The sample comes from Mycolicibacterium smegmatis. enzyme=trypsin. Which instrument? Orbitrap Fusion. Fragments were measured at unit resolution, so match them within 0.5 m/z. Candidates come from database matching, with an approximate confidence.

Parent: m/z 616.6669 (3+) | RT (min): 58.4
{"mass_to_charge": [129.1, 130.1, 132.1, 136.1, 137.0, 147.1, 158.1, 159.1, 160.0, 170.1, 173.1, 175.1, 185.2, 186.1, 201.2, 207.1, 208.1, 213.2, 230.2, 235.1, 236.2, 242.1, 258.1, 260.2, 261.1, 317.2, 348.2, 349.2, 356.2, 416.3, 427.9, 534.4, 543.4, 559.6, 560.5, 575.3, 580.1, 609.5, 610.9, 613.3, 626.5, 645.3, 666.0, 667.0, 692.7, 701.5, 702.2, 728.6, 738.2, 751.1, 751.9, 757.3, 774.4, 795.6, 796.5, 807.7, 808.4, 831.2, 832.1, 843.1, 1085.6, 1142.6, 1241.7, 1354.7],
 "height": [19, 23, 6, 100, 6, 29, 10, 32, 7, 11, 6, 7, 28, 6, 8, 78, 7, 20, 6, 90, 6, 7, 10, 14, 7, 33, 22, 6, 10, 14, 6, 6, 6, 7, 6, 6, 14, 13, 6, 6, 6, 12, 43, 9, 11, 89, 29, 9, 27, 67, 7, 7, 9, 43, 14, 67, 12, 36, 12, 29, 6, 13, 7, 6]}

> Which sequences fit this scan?
YALVAGDRDIEAGTVGLK (prob. 0.99)

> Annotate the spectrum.
  129.1 y1-18
  130.1 y1-17
  136.1 Imm-Y
  147.1 y1
  159.1 y3^2
  207.1 a2
  235.1 b2
  260.2 y2
  317.2 y3
  348.2 b3
  416.3 y4
  575.3 b6
  580.1 y11^2
  610.9 p-18^3
  645.3 y7
  666.0 y13^2
  701.5 y14^2
  751.1 y15^2
  774.4 y8
  807.7 y16^2
  843.1 y17^2

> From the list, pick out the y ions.
y1, y2, y3, y4, y7, y8, y11, y13, y14, y15, y16 and y17.

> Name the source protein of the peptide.
Histidine--tRNA ligase (hisS, A0QWK7), residues 384 to 401.

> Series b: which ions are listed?
b2, b3 and b6.

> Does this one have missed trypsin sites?
Missed cleavages: 1; C-terminal to R8.